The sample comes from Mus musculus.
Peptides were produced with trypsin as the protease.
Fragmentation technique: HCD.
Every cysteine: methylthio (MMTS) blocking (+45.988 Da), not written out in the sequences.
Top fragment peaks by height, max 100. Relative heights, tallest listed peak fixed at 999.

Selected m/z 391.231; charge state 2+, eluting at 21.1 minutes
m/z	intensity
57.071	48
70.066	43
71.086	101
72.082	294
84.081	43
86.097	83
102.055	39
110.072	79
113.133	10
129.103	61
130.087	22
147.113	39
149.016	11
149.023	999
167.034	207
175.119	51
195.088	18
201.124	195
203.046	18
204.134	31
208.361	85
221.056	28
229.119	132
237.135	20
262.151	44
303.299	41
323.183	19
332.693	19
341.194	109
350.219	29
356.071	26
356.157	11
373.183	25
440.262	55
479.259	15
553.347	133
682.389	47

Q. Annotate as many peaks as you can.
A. y1 = 147.113 | y2 = 204.134 | y3 = 341.194 | y4 = 440.262 | y5 = 553.347 | y6 = 682.389 | b2 = 229.119 | y1-H2O = 129.103 | y1-NH3 = 130.087 | y3-H2O = 323.183 | y6-H2O^2 = 332.693 | a2 = 201.124 | int(LVH) = 350.219 | int(ELVH) = 479.259 | imm V = 72.082 | imm K-NH3 = 84.081 | imm L/I = 86.097 | imm E = 102.055 | imm H = 110.072

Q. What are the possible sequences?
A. VELVHGK (99%)

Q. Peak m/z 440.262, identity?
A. m/z 440.262 is identified as y4, representing the last 4 residues (VHGK), charge 1+.

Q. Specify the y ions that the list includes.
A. y1, y2, y3, y4, y5 and y6.

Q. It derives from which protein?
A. Cytoskeleton-associated protein 5 (Ckap5, A2AGT5), residues 497 to 503.